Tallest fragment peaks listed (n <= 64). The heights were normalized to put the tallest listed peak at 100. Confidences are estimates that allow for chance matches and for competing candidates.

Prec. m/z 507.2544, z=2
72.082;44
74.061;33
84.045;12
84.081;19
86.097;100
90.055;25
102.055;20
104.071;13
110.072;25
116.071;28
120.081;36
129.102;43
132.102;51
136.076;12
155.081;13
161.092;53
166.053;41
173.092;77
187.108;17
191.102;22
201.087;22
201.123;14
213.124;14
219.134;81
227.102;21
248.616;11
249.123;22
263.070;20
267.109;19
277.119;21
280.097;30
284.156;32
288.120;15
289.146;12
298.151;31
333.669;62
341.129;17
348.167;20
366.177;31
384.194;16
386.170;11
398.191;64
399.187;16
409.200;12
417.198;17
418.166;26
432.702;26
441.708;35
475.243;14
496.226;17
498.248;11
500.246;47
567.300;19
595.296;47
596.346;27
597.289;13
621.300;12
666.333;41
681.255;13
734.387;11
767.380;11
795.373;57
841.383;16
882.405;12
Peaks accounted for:
m/z 72.082: immonium V
m/z 84.045: immonium E-H2O
m/z 86.097: immonium L/I
m/z 102.055: immonium E
m/z 110.072: immonium H
m/z 132.102: y1
m/z 173.092: internal-AE-CO
m/z 187.108: internal-SV
m/z 201.087: internal-AE
m/z 201.123: y2-H2O
m/z 219.134: y2
m/z 248.616: b4²⁺
m/z 288.120: internal-AES
m/z 289.146: b5-H2O²⁺
m/z 298.151: b5²⁺
m/z 333.669: b6²⁺
m/z 398.191: b7²⁺
m/z 432.702: b8-H2O²⁺
m/z 441.708: b8²⁺
m/z 496.226: b4
m/z 498.248: p-H2O²⁺
m/z 567.300: a5
m/z 595.296: b5
m/z 666.333: b6
m/z 767.380: a7
m/z 795.373: b7
m/z 882.405: b8
First choice: RDHSVAESL
Probability correct: 0.98
Error: +0.5 ppm
Source protein: Delta(3,5)-Delta(2,4)-dienoyl-CoA isomerase, mitochondrial (ECH1, Q13011)
Protein's organism: Homo sapiens
Observed mass: 1012.494 Da
Residues whose order the peaks leave open: R1-S4

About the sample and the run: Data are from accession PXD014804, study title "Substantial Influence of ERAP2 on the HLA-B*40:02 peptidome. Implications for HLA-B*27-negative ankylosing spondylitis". Organism(s): Homo sapiens. Sample details: strain: HMy2.C1R transfected with HLA-B*40:02; material: B lymphoblastoid cells; extract: HLA class I-bound peptides (W6/32 immunoaffinity, acid elution). Sample preparation did not include digestion with a protease. Instrument: Q Exactive (fragmentation by HCD).